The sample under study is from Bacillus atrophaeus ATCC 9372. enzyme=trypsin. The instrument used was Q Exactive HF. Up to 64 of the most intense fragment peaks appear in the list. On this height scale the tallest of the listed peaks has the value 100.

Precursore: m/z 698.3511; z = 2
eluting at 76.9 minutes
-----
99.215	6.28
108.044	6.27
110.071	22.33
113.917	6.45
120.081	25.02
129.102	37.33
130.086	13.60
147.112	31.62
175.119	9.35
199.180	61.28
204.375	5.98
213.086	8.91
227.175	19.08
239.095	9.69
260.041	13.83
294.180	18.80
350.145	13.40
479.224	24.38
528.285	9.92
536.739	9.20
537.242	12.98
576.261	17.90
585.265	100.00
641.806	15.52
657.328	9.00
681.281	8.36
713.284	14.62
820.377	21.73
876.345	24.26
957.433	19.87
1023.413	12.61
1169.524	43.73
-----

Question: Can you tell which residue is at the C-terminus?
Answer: It is lysine (K).

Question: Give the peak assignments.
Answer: 147.112 -> y1 | 294.180 -> y2 | 528.285 -> y4 | 657.328 -> y5 | 820.377 -> y6 | 957.433 -> y7 | 479.224 -> y7²⁺ | 536.739 -> y8²⁺ | 1169.524 -> y9 | 585.265 -> y9²⁺ | 641.806 -> y10²⁺ | 227.175 -> b2 | 129.102 -> y1-H2O | 130.086 -> y1-NH3 | 576.261 -> y9-H2O²⁺ | 199.180 -> a2 | 213.086 -> PD internal | 350.145 -> PDH internal | 713.284 -> PDHYEA internal | 110.071 -> immonium H | 120.081 -> immonium F

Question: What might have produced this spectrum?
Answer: ILPDHYEAYFK
Confidence in the match: 99%
Also possible: none in contention

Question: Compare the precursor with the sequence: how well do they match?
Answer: Calculated m/z: 698.3508; error: +0.4 ppm.

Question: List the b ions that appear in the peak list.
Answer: b2.

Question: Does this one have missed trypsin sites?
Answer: Missed sites: 0.